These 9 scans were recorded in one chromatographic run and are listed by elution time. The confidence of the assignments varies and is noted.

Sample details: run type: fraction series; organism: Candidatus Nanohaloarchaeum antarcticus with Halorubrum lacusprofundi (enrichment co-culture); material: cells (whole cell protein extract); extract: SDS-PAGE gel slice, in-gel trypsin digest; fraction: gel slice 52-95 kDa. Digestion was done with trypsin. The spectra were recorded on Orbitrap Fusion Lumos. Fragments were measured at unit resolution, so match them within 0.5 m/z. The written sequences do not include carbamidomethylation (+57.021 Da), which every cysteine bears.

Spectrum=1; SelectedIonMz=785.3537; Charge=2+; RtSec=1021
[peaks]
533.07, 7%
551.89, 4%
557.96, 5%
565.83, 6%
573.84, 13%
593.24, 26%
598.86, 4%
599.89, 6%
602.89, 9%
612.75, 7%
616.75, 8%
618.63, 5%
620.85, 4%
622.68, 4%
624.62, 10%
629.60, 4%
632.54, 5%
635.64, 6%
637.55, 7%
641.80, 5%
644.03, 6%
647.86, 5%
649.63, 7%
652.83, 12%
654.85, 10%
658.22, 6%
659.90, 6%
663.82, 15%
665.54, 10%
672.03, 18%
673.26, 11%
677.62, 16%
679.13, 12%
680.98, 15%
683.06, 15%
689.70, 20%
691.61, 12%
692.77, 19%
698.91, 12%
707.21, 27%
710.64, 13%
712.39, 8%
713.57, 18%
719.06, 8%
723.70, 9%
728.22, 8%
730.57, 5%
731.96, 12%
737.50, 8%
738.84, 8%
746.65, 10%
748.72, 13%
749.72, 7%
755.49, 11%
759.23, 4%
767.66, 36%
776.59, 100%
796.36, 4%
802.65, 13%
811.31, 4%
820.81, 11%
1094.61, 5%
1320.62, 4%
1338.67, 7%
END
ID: REHEEAARDEDGR
How sure: 50%
Peak annotations:
707.21	y12++
1094.61	b9+
1338.67	b11+
1320.62	b11-H2O+
776.59	precursor-H2O++

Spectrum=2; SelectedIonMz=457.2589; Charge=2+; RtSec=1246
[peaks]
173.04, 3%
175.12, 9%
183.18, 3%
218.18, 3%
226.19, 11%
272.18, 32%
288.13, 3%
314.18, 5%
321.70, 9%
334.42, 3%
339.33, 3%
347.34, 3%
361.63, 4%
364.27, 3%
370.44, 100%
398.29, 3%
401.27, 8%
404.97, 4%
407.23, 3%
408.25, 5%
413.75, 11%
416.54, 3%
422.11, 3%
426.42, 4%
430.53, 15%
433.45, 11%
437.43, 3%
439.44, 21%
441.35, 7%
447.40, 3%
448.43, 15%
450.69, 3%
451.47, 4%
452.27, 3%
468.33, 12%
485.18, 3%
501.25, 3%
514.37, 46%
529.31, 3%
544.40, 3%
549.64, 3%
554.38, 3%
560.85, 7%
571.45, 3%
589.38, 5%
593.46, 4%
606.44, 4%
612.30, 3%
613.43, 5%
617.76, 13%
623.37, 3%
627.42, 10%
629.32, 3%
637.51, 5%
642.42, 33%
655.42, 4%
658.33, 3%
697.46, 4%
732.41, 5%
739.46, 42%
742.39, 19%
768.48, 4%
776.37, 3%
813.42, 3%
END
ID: ASLAADIPR
How sure: 50%
Peak annotations:
175.12	y1+
642.42	y6+
321.70	y6++
529.31	b6+
739.46	b8+
501.25	a6+
272.18	y2+ or b3+
448.43	precursor-H2O++

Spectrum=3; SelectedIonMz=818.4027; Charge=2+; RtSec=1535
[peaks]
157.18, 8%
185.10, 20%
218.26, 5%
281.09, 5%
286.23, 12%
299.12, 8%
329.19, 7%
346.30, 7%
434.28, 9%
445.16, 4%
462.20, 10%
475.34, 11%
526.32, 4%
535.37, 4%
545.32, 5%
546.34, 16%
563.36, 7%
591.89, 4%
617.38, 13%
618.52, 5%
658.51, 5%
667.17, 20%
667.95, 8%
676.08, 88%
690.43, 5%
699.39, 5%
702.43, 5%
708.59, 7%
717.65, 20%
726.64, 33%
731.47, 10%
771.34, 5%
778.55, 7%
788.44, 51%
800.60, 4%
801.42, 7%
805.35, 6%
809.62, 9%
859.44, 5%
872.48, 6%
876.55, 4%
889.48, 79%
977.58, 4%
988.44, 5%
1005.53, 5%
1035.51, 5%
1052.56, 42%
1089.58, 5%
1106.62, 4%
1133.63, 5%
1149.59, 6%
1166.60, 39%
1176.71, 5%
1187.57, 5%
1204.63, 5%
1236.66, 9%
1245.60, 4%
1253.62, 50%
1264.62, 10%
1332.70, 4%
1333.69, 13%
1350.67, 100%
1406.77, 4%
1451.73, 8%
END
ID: no confident match

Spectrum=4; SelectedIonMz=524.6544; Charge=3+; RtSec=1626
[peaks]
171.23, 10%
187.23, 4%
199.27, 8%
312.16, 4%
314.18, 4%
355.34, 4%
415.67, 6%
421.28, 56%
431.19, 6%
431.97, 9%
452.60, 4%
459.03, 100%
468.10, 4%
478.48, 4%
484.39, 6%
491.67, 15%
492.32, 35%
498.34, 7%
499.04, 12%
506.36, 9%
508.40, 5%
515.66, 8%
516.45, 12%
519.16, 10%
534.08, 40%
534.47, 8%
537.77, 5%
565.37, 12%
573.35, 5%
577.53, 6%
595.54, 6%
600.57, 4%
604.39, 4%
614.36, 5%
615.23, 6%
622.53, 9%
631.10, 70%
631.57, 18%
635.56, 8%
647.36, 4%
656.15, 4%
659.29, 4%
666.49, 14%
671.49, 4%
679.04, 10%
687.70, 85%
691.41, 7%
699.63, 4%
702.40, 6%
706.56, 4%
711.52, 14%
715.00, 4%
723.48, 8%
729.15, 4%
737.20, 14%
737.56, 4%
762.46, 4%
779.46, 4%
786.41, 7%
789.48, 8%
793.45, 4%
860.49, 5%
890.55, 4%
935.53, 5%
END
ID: not identified

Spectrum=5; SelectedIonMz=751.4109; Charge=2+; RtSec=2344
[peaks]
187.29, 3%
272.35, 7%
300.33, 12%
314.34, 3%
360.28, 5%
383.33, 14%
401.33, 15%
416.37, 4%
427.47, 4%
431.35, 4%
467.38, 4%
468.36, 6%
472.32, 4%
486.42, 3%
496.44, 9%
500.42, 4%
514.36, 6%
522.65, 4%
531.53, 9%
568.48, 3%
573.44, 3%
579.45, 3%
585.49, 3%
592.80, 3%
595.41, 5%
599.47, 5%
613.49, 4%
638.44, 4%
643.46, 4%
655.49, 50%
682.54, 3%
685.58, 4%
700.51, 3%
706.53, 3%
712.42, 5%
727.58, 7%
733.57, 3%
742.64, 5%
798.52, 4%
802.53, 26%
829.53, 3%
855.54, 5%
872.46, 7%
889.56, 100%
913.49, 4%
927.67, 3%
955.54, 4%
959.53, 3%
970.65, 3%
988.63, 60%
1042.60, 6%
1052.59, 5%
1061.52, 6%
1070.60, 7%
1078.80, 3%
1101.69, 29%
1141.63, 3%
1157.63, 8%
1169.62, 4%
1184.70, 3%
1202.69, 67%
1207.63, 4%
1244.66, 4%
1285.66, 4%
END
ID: LWTLVSFPAAGPSR
How sure: 98%
PTMs: none
Bonds covered: 7 of 13
Peak annotations:
416.37	y4+
655.49	y7+
802.53	y8+
889.56	y9+
988.63	y10+
1101.69	y11+
1202.69	y12+
300.33	b2+
401.33	b3+
514.36	b4+
613.49	b5+
700.51	b6+
638.44	y7-NH3+
872.46	y9-NH3+
970.65	y10-H2O+
1184.70	y12-H2O+
383.33	b3-H2O+
496.44	b4-H2O+
595.41	b5-H2O+
682.54	b6-H2O+
829.53	b7-H2O+
272.35	a2+
486.42	a4+
585.49	a5+
742.64	precursor-H2O++

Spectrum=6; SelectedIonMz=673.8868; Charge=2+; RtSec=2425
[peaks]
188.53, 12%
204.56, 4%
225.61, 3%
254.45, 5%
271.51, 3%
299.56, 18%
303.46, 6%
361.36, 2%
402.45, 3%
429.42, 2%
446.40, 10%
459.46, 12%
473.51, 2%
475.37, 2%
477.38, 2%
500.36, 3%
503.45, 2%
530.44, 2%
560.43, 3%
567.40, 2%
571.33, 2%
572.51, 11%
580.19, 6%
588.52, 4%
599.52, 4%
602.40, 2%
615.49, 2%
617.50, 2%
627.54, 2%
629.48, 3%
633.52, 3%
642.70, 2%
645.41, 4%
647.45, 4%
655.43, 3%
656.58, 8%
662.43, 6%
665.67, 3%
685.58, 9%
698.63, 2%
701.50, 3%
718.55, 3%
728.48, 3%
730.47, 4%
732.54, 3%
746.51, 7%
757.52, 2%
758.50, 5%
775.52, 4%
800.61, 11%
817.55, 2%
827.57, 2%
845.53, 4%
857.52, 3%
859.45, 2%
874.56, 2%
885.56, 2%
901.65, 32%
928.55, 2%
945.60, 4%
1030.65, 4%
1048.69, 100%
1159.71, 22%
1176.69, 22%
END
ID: INAFNWAKVRK
How sure: 85%
PTMs: none
Bonds covered: 8 of 10
Peak annotations:
303.46	y2+
402.45	y3+
530.44	y4+
901.65	y7+
1048.69	y8+
617.50	y10++
446.40	b4+
560.43	b5+
746.51	b6+
817.55	b7+
945.60	b8+
429.42	b4-NH3+
728.48	b6-H2O+
800.61	b7-NH3+
928.55	b8-NH3+

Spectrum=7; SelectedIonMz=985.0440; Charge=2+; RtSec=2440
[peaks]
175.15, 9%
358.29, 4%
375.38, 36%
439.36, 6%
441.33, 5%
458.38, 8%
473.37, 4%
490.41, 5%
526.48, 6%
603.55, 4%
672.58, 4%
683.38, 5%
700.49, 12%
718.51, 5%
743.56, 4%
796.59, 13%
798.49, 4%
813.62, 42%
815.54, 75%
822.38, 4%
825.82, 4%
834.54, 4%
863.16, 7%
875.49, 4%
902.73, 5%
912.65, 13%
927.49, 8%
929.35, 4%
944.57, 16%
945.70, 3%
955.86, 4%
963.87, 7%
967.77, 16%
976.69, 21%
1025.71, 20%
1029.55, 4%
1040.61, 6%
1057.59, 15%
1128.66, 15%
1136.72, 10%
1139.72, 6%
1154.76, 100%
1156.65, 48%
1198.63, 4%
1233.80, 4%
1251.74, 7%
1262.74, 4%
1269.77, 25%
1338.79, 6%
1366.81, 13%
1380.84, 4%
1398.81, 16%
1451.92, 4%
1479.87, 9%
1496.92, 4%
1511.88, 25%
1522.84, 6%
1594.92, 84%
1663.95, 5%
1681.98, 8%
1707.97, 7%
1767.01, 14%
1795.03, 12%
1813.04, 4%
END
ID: unknown

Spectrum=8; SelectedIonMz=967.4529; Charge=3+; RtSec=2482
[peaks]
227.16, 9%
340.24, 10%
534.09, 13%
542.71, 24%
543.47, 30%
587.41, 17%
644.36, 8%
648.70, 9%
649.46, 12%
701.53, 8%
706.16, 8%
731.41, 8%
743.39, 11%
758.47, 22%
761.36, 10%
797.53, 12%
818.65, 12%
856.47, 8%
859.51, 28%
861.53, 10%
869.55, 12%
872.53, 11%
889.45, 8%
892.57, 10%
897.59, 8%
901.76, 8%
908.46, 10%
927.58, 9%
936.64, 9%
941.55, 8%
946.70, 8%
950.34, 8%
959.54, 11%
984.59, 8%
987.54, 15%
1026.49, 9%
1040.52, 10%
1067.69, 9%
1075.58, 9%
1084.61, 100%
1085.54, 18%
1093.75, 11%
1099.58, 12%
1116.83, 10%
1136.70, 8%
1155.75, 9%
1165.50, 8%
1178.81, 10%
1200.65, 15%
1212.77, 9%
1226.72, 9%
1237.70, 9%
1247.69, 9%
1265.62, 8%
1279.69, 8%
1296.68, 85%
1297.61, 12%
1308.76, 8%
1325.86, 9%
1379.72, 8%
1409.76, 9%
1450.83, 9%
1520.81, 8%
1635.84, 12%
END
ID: GNEMTEVIEDFPELPDPQTGNPLMAR
How sure: 90%
PTMs: none
Bonds covered: 10 of 25
Peak annotations:
587.41	y5+
701.53	y6+
758.47	y7+
859.51	y8+
987.54	y9+
1084.61	y10+
1296.68	y12+
1409.76	y13+
1635.84	y15+
818.65	y15++
761.36	b7+
1265.62	b11+
1279.69	y12-NH3+
1520.81	y14-H2O+
644.36	b6-H2O+
743.39	b7-H2O+
856.47	b8-H2O+
1085.54	y10+ 13C
1297.61	y12+ 13C

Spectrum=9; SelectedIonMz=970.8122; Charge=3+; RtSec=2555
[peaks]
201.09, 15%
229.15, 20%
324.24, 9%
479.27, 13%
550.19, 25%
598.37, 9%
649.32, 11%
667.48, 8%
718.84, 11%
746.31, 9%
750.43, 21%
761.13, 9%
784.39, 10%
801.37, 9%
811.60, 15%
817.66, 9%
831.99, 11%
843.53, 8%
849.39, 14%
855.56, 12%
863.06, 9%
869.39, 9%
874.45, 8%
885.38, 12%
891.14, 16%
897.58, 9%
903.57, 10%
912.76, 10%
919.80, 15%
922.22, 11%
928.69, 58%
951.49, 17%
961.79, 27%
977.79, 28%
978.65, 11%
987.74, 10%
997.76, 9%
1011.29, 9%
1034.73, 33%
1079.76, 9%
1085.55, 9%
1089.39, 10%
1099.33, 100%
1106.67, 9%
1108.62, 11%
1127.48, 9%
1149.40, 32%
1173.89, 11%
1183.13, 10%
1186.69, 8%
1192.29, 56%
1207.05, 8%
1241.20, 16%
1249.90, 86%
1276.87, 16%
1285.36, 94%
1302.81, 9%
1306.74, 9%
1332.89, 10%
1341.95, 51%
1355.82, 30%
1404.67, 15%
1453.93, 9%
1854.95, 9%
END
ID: EVIADSVELVSFGERMDALVTVAGCDK
How sure: 98%
PTMs: only the fixed ones
Bonds covered: 15 of 26
Peak annotations:
479.27	y4+
550.19	y5+
649.32	y6+
750.43	y7+
849.39	y8+
718.84	y13++
811.60	y15++
885.38	y16++
928.69	y17++
1034.73	y19++
1099.33	y20++
1192.29	y22++
1249.90	y23++
1285.36	y24++
1341.95	y25++
229.15	b2+
843.53	b8+
1183.13	y22-H2O++
1332.89	y25-H2O++
324.24	b3-H2O+
201.09	a2+